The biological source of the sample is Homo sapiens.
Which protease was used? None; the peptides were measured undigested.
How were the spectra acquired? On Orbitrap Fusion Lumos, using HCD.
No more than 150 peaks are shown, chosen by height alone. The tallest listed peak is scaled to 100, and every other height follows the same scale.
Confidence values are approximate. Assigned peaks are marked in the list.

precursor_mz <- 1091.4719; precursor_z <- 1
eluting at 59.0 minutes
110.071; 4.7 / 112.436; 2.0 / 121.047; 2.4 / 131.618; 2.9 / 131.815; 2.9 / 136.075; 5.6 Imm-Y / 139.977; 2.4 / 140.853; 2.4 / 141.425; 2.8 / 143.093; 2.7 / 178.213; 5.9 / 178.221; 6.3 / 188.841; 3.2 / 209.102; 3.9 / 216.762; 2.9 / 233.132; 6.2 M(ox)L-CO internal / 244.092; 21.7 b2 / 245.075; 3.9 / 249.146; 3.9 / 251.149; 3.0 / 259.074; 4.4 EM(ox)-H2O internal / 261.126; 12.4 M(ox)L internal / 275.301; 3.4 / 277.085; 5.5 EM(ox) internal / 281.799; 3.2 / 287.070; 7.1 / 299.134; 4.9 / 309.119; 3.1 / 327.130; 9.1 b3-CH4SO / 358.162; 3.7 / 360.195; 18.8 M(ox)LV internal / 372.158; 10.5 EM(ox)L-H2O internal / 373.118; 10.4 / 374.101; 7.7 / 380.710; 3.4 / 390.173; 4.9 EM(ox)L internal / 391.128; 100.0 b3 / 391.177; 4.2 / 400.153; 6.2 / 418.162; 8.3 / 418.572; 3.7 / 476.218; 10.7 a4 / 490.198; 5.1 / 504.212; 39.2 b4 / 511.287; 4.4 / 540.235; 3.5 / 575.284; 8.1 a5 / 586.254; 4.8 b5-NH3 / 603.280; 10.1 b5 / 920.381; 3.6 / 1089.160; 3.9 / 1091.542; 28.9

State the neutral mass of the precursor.
In daltons, 1090.465, from (m/z − 1.00728) × 1.

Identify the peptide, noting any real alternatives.
NEM(ox)LVYSGY
Chance of being right: 99%

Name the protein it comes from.
Phosphatidylinositol 4-phosphate 3-kinase C2 domain-containing subunit alpha (PIK3C2A, O00443), residues 1624 to 1632.

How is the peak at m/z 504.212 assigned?
What appears at m/z 504.212 is b4, namely the first 4 residues (NEML), charge 1+.

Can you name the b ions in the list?
b2, b3, b4 and b5.

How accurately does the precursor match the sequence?
Error in ppm: +0.5 (calculated m/z 1091.4714).